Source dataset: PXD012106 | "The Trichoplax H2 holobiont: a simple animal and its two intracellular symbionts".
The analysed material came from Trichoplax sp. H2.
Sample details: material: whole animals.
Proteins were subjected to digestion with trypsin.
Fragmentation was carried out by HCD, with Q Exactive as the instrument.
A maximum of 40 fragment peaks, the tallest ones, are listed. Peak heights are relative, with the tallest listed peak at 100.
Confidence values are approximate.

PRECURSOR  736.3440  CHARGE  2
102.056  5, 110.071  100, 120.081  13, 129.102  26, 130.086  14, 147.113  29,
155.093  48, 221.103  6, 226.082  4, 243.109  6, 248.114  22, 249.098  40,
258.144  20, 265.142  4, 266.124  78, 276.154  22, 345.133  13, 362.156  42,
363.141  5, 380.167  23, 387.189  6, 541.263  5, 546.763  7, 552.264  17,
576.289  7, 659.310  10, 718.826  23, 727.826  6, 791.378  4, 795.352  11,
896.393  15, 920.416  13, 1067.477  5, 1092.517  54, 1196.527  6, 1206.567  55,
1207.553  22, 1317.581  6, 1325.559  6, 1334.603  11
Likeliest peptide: HQNPVTNEFEEK
Confidence: 99%
Mods: none
Intensity explained: 84%
Backbone bonds with an ion: 10 of 11
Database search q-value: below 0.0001
Explained peaks: 102.056 Imm-E, 110.071 Imm-H, 120.081 Imm-F, 129.102 y(1)-H2O, 130.086 y(1)-NH3, 147.113 y(1), 243.109 int. QN, 248.114 b(2)-H2O, 249.098 b(2)-NH3, 258.144 y(2)-H2O, 266.124 b(2), 276.154 y(2), 362.156 b(3)-H2O, 363.141 b(3)-NH3, 380.167 b(3), 387.189 y(3)-H2O, 541.263 int. PVTNE, 546.763 y(9)++, 552.264 y(4), 576.289 b(5), 727.826 prec-NH3++, 791.378 b(7), 795.352 y(6), 896.393 y(7), 920.416 b(8), 1067.477 b(9), 1092.517 y(9), 1196.527 b(10), 1206.567 y(10), 1317.581 y(11)-NH3, 1325.559 b(11), 1334.603 y(11)